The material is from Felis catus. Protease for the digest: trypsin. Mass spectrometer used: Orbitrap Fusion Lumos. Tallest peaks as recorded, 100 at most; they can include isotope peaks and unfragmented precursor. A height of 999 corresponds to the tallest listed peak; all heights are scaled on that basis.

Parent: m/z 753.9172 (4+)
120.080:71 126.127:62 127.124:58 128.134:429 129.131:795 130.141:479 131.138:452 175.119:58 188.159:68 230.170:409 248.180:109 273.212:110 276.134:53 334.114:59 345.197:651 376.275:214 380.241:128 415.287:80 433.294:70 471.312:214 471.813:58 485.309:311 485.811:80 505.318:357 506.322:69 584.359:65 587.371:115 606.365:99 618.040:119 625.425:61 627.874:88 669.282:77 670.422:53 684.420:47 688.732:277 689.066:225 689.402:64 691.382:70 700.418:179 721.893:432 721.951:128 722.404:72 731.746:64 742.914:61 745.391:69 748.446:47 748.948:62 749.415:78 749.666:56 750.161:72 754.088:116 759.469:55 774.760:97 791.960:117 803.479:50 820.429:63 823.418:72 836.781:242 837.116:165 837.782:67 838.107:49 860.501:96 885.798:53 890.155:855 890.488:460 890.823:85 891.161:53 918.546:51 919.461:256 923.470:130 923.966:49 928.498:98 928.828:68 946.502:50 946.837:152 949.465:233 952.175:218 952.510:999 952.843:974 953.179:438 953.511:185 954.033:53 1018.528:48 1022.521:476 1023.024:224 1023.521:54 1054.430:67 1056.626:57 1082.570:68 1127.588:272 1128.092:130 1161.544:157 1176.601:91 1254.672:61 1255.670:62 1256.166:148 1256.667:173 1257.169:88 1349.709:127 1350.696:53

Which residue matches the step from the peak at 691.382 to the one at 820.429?
Observed difference: 129.047. Matching residue: glutamate (E). Residue mass: 129.043.

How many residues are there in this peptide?
The peptide is 21 residues long.

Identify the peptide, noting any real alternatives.
[TMT6plex]-N[Deamidated]GK[TMT6plex]PLPTSLQSLRPDEEADEK[TMT6plex]
Match confidence: 99%
Runners-up: -

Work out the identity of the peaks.
* 376.28 = y_1+
* 505.32 = y_2+
* 691.38 = y_4+
* 820.43 = y_5+
* 949.47 = y_6+
* 1161.54 = y_8+
* 823.42 = y_12++
* 923.47 = y_14++
* 1022.52 = y_16++
* 1127.59 = y_18++
* 890.16 = y_20+++
* 345.20 = b_1+
* 759.47 = b_3+
* 380.24 = b_3++
* 485.31 = b_5++
* 584.36 = b_7++
* 627.87 = b_8++
* 684.42 = b_9++
* 748.45 = b_10++
* 791.96 = b_11++
* 618.04 = b_13+++
* 688.73 = b_15+++
* 731.75 = b_16+++
* 774.76 = b_17+++
* 1254.67 = b_19++
* 836.78 = b_19+++
* 749.42 = parent-H2O++++
* 415.29 = int GK[TMT6plex]
* 625.43 = int GK[TMT6plex]PL
* 230.17 = tag ion
* 126.13 = reporter
* 127.12 = reporter
* 128.13 = reporter
* 129.13 = reporter
* 130.14 = reporter
* 131.14 = reporter
* 485.81 = b_5++ isotope
* 506.32 = y_2+ isotope
* 689.07 = b_15+++ isotope
* 689.40 = b_15+++ 2nd isotope
* 748.95 = b_10++ isotope
* 749.67 = parent-H2O++++ isotope
* 837.12 = b_19+++ isotope
* 890.49 = y_20+++ isotope
* 890.82 = y_20+++ 2nd isotope
* 891.16 = y_20+++ 3rd isotope
* 923.97 = y_14++ isotope
* 1023.02 = y_16++ isotope
* 1023.52 = y_16++ 2nd isotope
* 1128.09 = y_18++ isotope

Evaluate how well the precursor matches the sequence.
Theory gives m/z 753.9169; the error is then +0.4 ppm.

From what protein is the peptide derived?
Major facilitator superfamily (MFS) profile domain-containing protein (SLC22A2, A0ABI7ZIT1), residues 309 to 329.

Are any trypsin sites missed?
It has none.